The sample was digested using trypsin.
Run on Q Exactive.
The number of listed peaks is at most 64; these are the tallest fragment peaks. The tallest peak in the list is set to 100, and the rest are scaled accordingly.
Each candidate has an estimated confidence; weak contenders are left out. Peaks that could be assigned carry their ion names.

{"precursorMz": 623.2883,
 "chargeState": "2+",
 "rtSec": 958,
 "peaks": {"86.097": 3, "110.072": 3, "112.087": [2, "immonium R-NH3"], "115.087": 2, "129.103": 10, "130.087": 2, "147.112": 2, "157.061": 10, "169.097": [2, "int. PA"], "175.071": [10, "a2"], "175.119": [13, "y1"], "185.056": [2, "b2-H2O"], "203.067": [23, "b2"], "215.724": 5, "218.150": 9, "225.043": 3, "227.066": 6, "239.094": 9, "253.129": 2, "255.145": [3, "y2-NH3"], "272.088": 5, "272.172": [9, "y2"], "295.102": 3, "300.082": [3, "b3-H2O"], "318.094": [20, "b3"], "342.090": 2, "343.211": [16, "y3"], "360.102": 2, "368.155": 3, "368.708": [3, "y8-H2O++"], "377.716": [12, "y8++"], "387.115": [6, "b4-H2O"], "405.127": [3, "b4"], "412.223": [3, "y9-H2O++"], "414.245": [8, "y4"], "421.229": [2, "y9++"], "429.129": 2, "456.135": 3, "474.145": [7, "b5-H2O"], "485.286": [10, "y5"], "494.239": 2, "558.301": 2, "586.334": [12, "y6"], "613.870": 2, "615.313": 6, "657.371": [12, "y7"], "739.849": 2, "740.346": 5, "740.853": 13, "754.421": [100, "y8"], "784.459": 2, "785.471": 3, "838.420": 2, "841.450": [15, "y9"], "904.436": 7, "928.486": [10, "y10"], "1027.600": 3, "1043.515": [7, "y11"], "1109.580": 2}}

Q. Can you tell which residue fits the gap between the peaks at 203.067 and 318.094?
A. The gap equals 115.027 and corresponds to aspartate (D), which has a residue mass of 115.027.

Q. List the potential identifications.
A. SDDSSPATAAAPR
Reliability: 0.99

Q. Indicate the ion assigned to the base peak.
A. m/z: 754.421 | Ion: y8 | Description: the last 8 residues (PATAAAPR), charge 1+

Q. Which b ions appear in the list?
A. b2, b3 and b4.